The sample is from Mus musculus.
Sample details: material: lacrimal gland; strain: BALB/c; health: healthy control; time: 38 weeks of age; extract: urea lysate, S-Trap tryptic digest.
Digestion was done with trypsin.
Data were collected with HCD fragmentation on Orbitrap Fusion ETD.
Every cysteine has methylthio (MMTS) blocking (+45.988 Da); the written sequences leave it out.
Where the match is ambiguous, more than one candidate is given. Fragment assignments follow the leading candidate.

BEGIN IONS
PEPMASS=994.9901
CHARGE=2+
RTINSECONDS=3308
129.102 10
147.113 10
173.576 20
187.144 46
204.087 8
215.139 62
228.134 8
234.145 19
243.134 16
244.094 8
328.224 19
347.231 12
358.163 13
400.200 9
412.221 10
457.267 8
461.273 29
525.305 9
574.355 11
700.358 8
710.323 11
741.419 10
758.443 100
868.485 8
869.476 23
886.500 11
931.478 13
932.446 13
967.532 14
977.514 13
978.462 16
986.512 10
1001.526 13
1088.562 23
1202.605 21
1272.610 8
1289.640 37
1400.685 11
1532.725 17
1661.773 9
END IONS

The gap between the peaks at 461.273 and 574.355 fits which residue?
That is a gap of 113.082, so it matches leucine or isoleucine (L/I) (residue mass 113.084).

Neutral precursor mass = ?
1987.966 Da, from (m/z − 1.00728) × 2.

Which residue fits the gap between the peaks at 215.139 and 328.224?
Measured gap 113.085 versus residue mass 113.084: a match to leucine or isoleucine (L/I).

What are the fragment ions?
  147.113 y1
  234.145 y2
  347.231 y3
  461.273 y4
  574.355 y5
  758.443 y7
  886.500 y8
  1001.526 y9
  1088.562 y10
  1202.605 y11
  1289.640 y12
  1532.725 y14
  1661.773 y15
  215.139 b2
  328.224 b3
  457.267 b4
  700.358 b6
  129.102 y1-H2O
  741.419 y7-NH3
  868.485 y8-H2O
  869.476 y8-NH3
  1272.610 y12-NH3
  1400.685 y13-NH3
  187.144 a2
  228.134 int LN
  243.134 int LE
  244.094 int DQ
  358.163 int LED
  412.221 int PSLN
  525.305 int PSLNL

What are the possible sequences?
TLLEDQSNSDQPSLNLSK
Confidence: near certain
Alternative assignments: none close

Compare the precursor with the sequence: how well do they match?
The theoretical value, m/z 994.9922, yields a relative error of -2.1 ppm.

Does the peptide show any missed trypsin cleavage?
None present.

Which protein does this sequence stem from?
Exocrine gland secreted peptide 6 (Esp6, A0A3B2WD20), residues 96 to 113.

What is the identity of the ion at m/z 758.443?
Ion: y7. m/z: 758.443. Corresponds to the last 7 residues (PSLNLSK), charge 1+.